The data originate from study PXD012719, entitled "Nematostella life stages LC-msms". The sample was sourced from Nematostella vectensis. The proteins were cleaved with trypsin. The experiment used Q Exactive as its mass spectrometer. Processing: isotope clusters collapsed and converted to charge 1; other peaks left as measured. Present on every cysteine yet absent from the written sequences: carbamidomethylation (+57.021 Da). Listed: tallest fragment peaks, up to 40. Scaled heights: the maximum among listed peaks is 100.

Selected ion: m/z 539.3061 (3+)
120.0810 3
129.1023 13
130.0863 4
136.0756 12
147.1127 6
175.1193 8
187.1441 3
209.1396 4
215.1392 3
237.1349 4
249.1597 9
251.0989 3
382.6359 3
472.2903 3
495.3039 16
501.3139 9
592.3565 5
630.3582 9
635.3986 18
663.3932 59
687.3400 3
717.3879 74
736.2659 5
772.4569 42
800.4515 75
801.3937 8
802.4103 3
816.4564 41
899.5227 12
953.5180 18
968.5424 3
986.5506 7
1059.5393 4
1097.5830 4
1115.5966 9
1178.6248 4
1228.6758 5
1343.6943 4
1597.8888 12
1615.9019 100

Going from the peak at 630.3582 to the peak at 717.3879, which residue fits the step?
It works out to 87.0297, which fits serine (S) (residue mass 87.0320).

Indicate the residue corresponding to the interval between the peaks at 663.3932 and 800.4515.
The residue matching the gap of 137.0583 is histidine (H), residue mass 137.0589.

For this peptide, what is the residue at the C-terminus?
Arginine, symbol R.

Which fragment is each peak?
175.1193 (y1); 209.1396 (int HV-CO); 237.1349 (int HV); 495.3039 (b5); 501.3139 (y4); 592.3565 (b6); 630.3582 (y5); 635.3986 (a7); 663.3932 (b7); 717.3879 (y6); 772.4569 (a8); 800.4515 (b8); 816.4564 (y7); 899.5227 (b9); 953.5180 (y8); 968.5424 (b10-H2O); 986.5506 (b10); 1097.5830 (b11-H2O); 1115.5966 (b11); 1178.6248 (y11); 1228.6758 (b12); 1615.9019 (prec)

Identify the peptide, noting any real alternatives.
  RAPIGPAHVSELVNR (0.99)

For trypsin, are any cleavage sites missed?
The chain stayed uncut after R1, which makes 1.

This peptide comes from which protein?
Uncharacterized protein (NEMVEDRAFT_v1g235305, A7SDG1), residues 14 to 28; number of other genes with the same peptide: 1.

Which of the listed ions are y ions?
y1, y4, y5, y6, y7, y8 and y11.